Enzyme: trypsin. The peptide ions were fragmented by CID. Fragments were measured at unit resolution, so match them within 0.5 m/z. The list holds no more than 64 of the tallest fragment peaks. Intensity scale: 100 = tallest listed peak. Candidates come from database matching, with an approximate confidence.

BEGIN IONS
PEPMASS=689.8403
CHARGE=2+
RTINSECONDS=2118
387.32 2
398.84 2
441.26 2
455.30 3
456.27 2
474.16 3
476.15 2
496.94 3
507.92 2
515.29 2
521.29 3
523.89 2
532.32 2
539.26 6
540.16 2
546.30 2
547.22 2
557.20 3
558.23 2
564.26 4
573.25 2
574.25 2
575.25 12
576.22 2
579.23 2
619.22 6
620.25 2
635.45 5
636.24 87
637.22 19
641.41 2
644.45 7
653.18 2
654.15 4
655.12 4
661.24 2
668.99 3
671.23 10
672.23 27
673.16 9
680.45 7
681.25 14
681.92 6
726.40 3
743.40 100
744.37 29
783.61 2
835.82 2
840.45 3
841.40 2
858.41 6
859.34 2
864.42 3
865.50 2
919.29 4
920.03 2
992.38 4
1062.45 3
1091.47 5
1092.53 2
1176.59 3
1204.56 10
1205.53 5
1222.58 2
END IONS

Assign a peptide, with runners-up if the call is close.
FGC(+57.02)RDPMQVLR (secure)

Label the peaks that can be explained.
515.29 (y(4)); 743.40 (y(6)); 858.41 (y(7)); 521.29 (b(4)); 636.24 (b(5)); 864.42 (b(7)); 992.38 (b(8)); 1091.47 (b(9)); 1204.56 (b(10)); 726.40 (y(6)-NH3); 840.45 (y(7)-H2O); 619.22 (b(5)-NH3); 1176.59 (a(10)); 620.25 (b(5)-NH3 M+1); 637.22 (b(5) M+1); 744.37 (y(6) M+1); 859.34 (y(7) M+1); 865.50 (b(7) M+1); 1092.53 (b(9) M+1); 1205.53 (b(10) M+1)